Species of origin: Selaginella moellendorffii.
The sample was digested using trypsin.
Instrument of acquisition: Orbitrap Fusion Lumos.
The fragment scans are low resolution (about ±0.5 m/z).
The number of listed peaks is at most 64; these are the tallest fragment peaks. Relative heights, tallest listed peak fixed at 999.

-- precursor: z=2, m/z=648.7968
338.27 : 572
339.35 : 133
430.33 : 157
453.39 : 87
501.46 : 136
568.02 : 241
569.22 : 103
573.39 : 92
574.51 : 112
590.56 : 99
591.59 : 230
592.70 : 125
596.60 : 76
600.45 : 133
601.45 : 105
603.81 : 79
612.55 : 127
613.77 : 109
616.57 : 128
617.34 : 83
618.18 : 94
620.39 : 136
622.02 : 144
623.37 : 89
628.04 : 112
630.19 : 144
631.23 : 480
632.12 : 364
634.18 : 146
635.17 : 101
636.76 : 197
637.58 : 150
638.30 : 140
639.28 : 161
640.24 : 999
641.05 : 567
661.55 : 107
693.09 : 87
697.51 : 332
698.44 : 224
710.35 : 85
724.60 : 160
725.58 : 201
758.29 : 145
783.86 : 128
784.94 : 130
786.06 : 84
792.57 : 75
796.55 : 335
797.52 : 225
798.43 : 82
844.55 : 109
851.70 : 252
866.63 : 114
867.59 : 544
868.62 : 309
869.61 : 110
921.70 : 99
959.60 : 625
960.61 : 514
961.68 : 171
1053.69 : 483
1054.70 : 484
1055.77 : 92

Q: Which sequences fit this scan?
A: DKWAVEDDYR
ID confidence: 99%

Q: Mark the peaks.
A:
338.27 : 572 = y2
339.35 : 133 = ?
430.33 : 157 = b3
453.39 : 87 = y3
501.46 : 136 = b4
568.02 : 241 = ?
569.22 : 103 = ?
573.39 : 92 = ?
574.51 : 112 = ?
590.56 : 99 = ?
591.59 : 230 = y9(2+)
592.70 : 125 = ?
596.60 : 76 = ?
600.45 : 133 = b5
601.45 : 105 = ?
603.81 : 79 = ?
612.55 : 127 = ?
613.77 : 109 = ?
616.57 : 128 = ?
617.34 : 83 = ?
618.18 : 94 = ?
620.39 : 136 = ?
622.02 : 144 = ?
623.37 : 89 = ?
628.04 : 112 = ?
630.19 : 144 = ?
631.23 : 480 = ?
632.12 : 364 = ?
634.18 : 146 = ?
635.17 : 101 = ?
636.76 : 197 = ?
637.58 : 150 = ?
638.30 : 140 = ?
639.28 : 161 = ?
640.24 : 999 = p-H2O(2+)
641.05 : 567 = ?
661.55 : 107 = ?
693.09 : 87 = ?
697.51 : 332 = y5
698.44 : 224 = ?
710.35 : 85 = ?
724.60 : 160 = ?
725.58 : 201 = ?
758.29 : 145 = ?
783.86 : 128 = ?
784.94 : 130 = ?
786.06 : 84 = ?
792.57 : 75 = ?
796.55 : 335 = y6
797.52 : 225 = ?
798.43 : 82 = ?
844.55 : 109 = b7
851.70 : 252 = ?
866.63 : 114 = ?
867.59 : 544 = y7
868.62 : 309 = y7 13C
869.61 : 110 = ?
921.70 : 99 = ?
959.60 : 625 = b8
960.61 : 514 = ?
961.68 : 171 = ?
1053.69 : 483 = y8
1054.70 : 484 = ?
1055.77 : 92 = ?